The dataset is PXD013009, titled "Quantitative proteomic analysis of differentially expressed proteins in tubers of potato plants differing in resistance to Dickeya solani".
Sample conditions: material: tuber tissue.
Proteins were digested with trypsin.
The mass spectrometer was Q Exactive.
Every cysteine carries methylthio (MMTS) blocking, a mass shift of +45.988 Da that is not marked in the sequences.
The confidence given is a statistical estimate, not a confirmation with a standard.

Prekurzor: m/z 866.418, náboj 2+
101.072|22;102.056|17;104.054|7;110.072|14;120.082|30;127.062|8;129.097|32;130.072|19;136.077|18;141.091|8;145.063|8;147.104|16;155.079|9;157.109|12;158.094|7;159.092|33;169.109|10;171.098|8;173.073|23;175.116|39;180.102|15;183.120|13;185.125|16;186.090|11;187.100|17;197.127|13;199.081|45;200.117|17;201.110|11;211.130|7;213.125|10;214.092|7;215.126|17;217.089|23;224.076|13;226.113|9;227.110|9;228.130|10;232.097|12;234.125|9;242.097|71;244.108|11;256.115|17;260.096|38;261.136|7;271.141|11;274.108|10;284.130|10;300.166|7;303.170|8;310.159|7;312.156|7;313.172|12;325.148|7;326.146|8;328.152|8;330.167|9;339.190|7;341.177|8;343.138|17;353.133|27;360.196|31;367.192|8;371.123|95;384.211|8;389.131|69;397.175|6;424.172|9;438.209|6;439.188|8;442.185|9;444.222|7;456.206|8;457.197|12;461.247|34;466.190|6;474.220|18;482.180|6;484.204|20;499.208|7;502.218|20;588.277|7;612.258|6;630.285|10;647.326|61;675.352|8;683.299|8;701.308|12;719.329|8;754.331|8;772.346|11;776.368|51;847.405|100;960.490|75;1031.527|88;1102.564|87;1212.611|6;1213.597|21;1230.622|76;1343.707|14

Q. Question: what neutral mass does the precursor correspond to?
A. M = (m/z − 1.00728) × 2 = 1730.821 Da.

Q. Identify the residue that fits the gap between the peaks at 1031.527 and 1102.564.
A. They sit 71.037 apart, and that matches alanine (A) (residue mass 71.037).

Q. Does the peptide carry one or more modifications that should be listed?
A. No reportable modification.

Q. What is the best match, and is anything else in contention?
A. DGSEIQAALAEWTGQR
Conf.: 99%

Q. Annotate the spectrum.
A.
immonium E: 102.056
a2: 145.063
y1-H2O: 157.109
y1-NH3: 158.094
immonium W: 159.092
QAA internal: 271.141
SEI-H2O internal: 312.156
SEI internal: 330.167
y3: 360.196
b4-H2O: 371.123
b4: 389.131
y4-NH3: 444.222
y4: 461.247
a5: 474.220
b5-H2O: 484.204
b5: 502.218
b6-H2O: 612.258
y5: 647.326
b7-H2O: 683.299
b7: 701.308
b8-H2O: 754.331
b8: 772.346
y6: 776.368
y7: 847.405
y8: 960.490
y9: 1031.527
y10: 1102.564
y11-H2O: 1212.611
y11-NH3: 1213.597
y11: 1230.622
y12: 1343.707

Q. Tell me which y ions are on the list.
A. y3, y4, y5, y6, y7, y8, y9, y10, y11 and y12.